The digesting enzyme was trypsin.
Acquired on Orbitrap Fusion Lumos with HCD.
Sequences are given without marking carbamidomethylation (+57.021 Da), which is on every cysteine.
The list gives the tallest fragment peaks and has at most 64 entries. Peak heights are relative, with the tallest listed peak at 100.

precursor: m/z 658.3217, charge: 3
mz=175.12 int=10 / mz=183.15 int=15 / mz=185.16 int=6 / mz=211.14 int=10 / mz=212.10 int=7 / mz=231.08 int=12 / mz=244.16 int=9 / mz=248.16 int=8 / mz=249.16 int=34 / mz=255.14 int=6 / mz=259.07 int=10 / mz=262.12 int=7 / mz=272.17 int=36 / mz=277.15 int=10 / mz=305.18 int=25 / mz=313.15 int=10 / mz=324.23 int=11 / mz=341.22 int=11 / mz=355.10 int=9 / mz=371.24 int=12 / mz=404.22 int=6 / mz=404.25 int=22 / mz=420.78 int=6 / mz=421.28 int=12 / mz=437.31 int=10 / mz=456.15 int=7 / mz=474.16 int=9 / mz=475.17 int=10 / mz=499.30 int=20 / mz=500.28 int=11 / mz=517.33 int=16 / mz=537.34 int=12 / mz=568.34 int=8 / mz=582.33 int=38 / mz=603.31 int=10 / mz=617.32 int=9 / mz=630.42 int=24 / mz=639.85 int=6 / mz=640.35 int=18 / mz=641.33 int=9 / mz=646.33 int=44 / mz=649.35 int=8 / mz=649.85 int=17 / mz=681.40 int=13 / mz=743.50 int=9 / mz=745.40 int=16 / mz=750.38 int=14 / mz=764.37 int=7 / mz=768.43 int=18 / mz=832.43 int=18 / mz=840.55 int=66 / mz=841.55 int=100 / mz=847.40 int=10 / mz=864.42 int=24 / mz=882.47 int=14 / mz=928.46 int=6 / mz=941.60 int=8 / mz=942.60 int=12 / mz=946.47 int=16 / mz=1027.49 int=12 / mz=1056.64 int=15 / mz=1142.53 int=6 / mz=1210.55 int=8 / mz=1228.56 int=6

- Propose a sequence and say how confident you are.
  KLMTEFNYNSVM(+15.99)QVPR
Probability: 99%

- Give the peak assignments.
  m/z 646.33: y5+
m/z 582.33: y5-CH4SO+
m/z 272.17: y2+
m/z 864.42: b7+
m/z 499.30: y4+
m/z 832.43: y7+
m/z 768.43: y7-CH4SO+
m/z 745.40: y6+
m/z 946.47: y8+
m/z 882.47: y8-CH4SO+
m/z 750.38: b6+
m/z 681.40: y6-CH4SO+
m/z 1027.49: b8+
m/z 371.24: y3+
m/z 175.12: y1+
m/z 603.31: b5+
m/z 847.40: b7-NH3+
m/z 1210.55: b10-H2O+
m/z 255.14: y2-NH3+
m/z 928.46: y8-H2O+
m/z 1228.56: b10+

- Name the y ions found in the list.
  y1, y2, y3, y4, y5, y6, y7 and y8.

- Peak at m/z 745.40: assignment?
  m/z 745.40 corresponds to y6+, i.e. the last 6 residues (VMQVPR), charge 1+.